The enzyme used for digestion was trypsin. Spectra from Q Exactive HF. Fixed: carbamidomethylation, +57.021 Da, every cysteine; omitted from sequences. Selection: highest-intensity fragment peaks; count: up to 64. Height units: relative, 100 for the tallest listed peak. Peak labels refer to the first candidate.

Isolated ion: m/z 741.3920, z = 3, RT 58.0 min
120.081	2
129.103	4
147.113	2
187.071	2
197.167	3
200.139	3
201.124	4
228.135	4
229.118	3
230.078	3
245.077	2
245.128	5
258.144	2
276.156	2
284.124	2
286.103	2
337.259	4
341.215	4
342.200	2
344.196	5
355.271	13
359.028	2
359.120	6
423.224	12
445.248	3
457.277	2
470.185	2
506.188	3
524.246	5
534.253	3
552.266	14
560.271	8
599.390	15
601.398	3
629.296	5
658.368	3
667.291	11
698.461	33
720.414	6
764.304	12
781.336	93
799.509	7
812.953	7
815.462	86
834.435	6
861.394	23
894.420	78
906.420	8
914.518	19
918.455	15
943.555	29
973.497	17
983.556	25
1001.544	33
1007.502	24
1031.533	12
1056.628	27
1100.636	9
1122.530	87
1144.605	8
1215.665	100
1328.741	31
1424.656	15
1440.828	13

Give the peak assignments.
ion	m/z
Imm-F	120.081
y(1)-H2O	129.103
y(1)	147.113
int. IN-CO	200.139
int. VT	201.124
int. IN	228.135
int. DL	229.118
int. ND	230.078
int. DE	245.077
int. PF	245.128
y(2)-H2O	258.144
y(2)	276.156
b(3)-H2O	337.259
b(6)-NH3 2+	341.215
int. DLI	342.200
int. PFV	344.196
b(3)	355.271
int. NDE	359.120
y(3)	423.224
int. PFVT	445.248
int. LPFV	457.277
int. NDEF	506.188
y(4)-H2O	534.253
y(4)	552.266
int. PFVTD	560.271
b(5)	599.390
y(5)	667.291
b(6)	698.461
y(6)-NH3	764.304
y(6)	781.336
b(7)	799.509
y(7)	894.420
b(9)-H2O	983.556
y(8)	1007.502
b(10)	1100.636
y(9)	1122.530
b(11)	1215.665
b(12)	1328.741

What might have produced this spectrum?
KLLPFVTDSVDLINDEFEK [99%]

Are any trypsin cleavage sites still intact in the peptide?
The count is 1, after K1.

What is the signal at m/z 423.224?
Ion: y(3). m/z: 423.224. Corresponds to the last 3 residues (FEK), charge 1+.